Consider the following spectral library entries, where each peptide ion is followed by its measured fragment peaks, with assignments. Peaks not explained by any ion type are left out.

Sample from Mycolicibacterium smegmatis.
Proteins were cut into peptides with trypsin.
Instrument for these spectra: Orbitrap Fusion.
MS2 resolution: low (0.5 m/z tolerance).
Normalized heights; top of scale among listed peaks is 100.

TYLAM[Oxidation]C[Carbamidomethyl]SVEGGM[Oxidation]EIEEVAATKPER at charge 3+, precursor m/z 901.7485
136.1 13 immonium Y
175.2 36 y1
237.1 100 a2
265.1 88 b2
378.2 33 b3
401.2 71 y3
432.3 15 b4-NH3
449.3 20 b4
529.3 28 y4
630.3 34 y5
701.4 40 y6
772.5 56 y7
773.5 25 y7 M+1
817.1 35 y15++
871.5 24 y8
872.6 28 y16-H2O++
931.1 21 y17++
942.5 14 b8
974.7 28 y18++
1000.6 25 y9
1054.7 28 y19++
1128.5 15 b10
1129.6 50 y10
1130.6 18 y10 M+1
1242.7 18 y11
Estimated confidence: 99%

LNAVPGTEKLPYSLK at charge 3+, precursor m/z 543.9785
129.1 25 y1-H2O
130.1 35 y1-NH3
136.1 10 immonium Y
147.1 17 y1
211.1 12 b2-NH3
228.0 21 b2
260.1 8 y2
299.2 14 b3
347.3 10 y3
568.5 13 y10++
607.5 46 y5
608.4 21 y5 M+1
617.1 100 y11++
666.6 9 y12++
1232.8 23 y11
1233.8 11 y11 M+1
Estimated confidence: 99%